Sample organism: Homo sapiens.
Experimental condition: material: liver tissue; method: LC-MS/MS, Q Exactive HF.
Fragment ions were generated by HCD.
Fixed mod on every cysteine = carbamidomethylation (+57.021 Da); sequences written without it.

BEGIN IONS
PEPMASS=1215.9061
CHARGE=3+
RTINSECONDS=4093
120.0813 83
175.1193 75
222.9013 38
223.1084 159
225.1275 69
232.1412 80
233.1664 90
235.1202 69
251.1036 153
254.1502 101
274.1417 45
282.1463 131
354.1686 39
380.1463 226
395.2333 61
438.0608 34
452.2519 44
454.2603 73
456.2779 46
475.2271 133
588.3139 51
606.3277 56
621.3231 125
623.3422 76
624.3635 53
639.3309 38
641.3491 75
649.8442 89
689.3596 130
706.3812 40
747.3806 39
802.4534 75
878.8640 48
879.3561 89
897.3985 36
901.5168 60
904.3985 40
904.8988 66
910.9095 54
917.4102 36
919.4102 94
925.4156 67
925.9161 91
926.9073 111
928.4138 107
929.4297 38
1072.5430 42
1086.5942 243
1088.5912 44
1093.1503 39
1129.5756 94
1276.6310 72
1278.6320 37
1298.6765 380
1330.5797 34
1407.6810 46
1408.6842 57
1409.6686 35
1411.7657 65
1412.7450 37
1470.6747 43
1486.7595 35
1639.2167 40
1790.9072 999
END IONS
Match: (+43.01)-DFEQEMATAASSSSLEKSYELPDGQVITIGNER
Probability: 90%
Molecular formula: C153H241N41O60S | Precursor error: +4.8 ppm | Backbone bonds with an ion: 10 of 32 | Neutral mass: 3644.696 Da | Order not fixed by the main ion series: D1-K17, S18-E20, P22-D23, G24-Q25, G30-E32
Peak identities: [(175.12, "y1"), (475.23, "y4"), (588.31, "y5"), (689.36, "y6"), (802.45, "y7"), (901.52, "y8"), (1086.59, "y10"), (1298.68, "y12"), (649.84, "y12(2+)"), (1411.77, "y13"), (706.38, "y13(2+)"), (1790.91, "y16"), (928.41, "b17(2+)"), (1072.54, "y19-NH3(2+)"), (919.41, "b17-H2O(2+)"), (1470.67, "b27-NH3(2+)"), (223.11, "SY-CO internal"), (251.10, "SY internal"), (380.15, "SYE internal"), (120.08, "imm F")]